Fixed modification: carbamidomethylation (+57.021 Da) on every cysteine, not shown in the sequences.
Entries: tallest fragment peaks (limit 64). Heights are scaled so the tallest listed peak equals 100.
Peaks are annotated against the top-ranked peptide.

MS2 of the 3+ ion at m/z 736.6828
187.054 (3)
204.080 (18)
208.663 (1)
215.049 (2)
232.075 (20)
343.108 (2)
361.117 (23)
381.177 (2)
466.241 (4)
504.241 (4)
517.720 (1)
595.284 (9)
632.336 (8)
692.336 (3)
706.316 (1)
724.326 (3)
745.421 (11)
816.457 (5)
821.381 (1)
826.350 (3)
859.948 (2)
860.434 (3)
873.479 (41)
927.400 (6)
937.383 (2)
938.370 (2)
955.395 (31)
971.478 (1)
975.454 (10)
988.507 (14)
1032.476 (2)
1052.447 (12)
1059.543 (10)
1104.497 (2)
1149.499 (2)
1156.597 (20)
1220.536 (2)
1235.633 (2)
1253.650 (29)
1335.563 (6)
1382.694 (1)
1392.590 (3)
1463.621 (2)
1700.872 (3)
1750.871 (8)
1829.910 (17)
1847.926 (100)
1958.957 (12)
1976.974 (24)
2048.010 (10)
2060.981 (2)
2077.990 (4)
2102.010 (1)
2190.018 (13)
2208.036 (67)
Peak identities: 504.241 [y4], 632.336 [y5], 745.421 [y6], 816.457 [y7], 873.479 [y8], 988.507 [y9], 1059.543 [y10], 1156.597 [y11], 1253.650 [y12], 1382.694 [y13], 1750.871 [y16], 1847.926 [y17], 1976.974 [y18], 2048.010 [y19], 232.075 [b2], 361.117 [b3], 826.350 [b7], 955.395 [b8], 1052.447 [b9], 1149.499 [b10], 1220.536 [b11], 1335.563 [b12], 1392.590 [b13], 1463.621 [b14], 2060.981 [b19], 971.478 [y9-NH3], 1235.633 [y12-H2O], 1829.910 [y17-H2O], 1958.957 [y18-H2O], 343.108 [b3-H2O], 937.383 [b8-H2O], 938.370 [b8-NH3], 517.720 [b9-H2O++], 204.080 [a2], 927.400 [a8], 2208.036 [precursor], 381.177 [int(PPAD)], 466.241 [int(PPRD)], 595.284 [int(PPRDE)], 692.336 [int(PPRDEP)]
Proposed sequence: CAEPPRDEPPADGALKRAEE 0.99
Chemical formula: C91H146N28O34S | Monoisotopic mass: 2207.0277 Da | Precursor mass error: -0.5 ppm | Measured neutral mass: 2207.027 Da | Stretches of unproven order: P5-D7, R17-E19

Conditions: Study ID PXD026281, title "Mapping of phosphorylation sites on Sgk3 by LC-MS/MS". The sample under study is from Homo sapiens. Affinity- and ion-exchange-purified Sgk3 was reduced, alkylated with iodoacetamide, digested with GluC in urea/ammonium bicarbonate, and desalted on C18 stagetips. Nano-LC on a C18 column with a 60 min gradient, then data-dependent HCD on a Q Exactive HF or HF-X. Recorded for this sample: strain: HEK 293T cells (expression host); material: purified recombinant Sgk3 protein; extract: GluC digest. The proteins underwent Glu-C digestion. Multiply charged fragments may be listed at their singly charged m/z, since the data were charge-deconvoluted.